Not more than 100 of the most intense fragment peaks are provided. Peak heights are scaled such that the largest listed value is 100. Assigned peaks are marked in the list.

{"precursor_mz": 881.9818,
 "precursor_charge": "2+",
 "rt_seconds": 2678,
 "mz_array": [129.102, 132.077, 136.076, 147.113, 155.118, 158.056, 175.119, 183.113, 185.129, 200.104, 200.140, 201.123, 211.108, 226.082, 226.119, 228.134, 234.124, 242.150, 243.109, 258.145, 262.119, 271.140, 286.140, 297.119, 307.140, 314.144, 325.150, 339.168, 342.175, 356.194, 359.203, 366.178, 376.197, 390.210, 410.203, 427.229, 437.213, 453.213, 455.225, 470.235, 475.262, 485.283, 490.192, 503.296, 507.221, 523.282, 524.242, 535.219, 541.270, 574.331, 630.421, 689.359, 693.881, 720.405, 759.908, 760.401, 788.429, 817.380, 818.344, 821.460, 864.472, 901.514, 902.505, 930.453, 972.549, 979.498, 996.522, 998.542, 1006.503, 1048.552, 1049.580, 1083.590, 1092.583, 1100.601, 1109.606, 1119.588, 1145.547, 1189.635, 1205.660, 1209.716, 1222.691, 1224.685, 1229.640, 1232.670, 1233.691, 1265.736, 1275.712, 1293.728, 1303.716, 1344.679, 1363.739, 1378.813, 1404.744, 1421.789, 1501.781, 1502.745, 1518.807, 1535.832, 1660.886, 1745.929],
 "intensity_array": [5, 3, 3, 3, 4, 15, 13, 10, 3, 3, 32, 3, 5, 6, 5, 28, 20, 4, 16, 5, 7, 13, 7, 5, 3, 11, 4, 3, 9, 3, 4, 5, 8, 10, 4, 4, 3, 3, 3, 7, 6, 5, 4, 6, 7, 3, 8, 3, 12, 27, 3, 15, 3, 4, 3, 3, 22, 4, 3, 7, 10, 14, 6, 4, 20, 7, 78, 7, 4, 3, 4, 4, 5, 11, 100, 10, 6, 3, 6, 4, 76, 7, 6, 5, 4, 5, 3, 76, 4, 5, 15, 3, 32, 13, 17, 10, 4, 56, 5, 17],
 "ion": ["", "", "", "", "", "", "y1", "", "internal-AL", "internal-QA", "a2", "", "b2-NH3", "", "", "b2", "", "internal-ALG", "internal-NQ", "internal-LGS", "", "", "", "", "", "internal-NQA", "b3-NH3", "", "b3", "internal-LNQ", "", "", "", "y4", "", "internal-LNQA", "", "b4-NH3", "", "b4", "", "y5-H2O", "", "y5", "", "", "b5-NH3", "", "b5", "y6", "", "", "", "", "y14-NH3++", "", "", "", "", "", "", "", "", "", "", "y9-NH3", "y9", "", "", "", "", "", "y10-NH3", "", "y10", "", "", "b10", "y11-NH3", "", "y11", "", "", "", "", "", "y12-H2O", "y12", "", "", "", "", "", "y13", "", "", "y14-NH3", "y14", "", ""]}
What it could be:
#1 NLNQALLDLH[+57.0215]ALGSAR, moderate, 65%
#2 NLNQALLD[+57.0215]LHALGSAR, very low, 10%
The site of the modification is ambiguous.
Observed mass: 1761.949 Da

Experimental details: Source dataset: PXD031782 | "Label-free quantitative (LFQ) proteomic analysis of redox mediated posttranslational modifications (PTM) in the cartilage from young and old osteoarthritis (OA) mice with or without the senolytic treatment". Sample species: Mus musculus. Sample conditions: strain: C57BL/6; material: knee joint cartilage; health: osteoarthritis (anterior cruciate ligament transection). Proteolysis was carried out with trypsin. Which instrument? Q Exactive HF.